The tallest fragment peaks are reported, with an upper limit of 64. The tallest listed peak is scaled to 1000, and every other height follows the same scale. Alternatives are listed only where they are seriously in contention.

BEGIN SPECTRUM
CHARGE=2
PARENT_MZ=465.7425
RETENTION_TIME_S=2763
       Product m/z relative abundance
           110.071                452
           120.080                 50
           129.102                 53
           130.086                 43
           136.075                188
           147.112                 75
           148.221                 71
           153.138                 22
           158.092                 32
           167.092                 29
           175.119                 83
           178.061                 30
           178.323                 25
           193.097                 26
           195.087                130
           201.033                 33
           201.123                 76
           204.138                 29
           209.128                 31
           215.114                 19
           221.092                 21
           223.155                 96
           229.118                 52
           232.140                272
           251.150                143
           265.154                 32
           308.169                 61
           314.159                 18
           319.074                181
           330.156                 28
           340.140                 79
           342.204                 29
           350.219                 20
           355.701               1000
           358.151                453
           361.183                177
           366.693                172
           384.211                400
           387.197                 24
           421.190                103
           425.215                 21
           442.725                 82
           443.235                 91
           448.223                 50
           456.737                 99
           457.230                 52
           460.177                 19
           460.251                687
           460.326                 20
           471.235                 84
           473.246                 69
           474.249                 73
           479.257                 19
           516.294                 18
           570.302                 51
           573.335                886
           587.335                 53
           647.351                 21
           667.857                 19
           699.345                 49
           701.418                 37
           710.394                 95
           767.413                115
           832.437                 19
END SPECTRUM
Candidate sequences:
1. YGHLVEGR (confidence 99%)
Mods: none | Chemical formula: C41H63N13O12 | Calculated mass: 929.4719 Da | Bonds covered: 7 of 7 | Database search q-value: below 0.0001 | Measured neutral mass: 929.470 Da | Specificity: one end was not made by the enzyme | Residues the ladder does not order: none
Fragment matches:
mz,ion
175.12,y1
232.14,y2
361.18,y3
460.25,y4
573.34,y5
710.39,y6
355.70,y6^2
767.41,y7
384.21,y7^2
221.09,b2
358.15,b3
471.24,b4
570.30,b5
699.35,b6
158.09,y1-NH3
215.11,y2-NH3
340.14,b3-H2O
193.10,a2
330.16,a3
456.74,parent-H2O^2
457.23,parent-NH3^2
167.09,internal GH-CO
195.09,internal GH
201.12,internal VE-CO
223.16,internal HL-CO
229.12,internal VE
251.15,internal HL
308.17,internal GHL
342.20,internal LVE
350.22,internal HLV
479.26,internal HLVE
110.07,Imm-H
136.08,Imm-Y

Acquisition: The study covers Yarrowia lipolytica and Rhodotorula toruloides. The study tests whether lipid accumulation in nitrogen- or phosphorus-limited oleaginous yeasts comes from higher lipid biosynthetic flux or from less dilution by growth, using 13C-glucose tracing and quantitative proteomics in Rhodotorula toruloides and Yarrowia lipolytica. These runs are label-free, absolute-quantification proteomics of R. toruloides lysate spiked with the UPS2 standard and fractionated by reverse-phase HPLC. Experimental condition: strain: IFO0880; material: cells; method: label-free data-dependent acquisition, Orbitrap Fusion Lumos. Enzyme used for proteolysis: trypsin. Peptides were fragmented with HCD.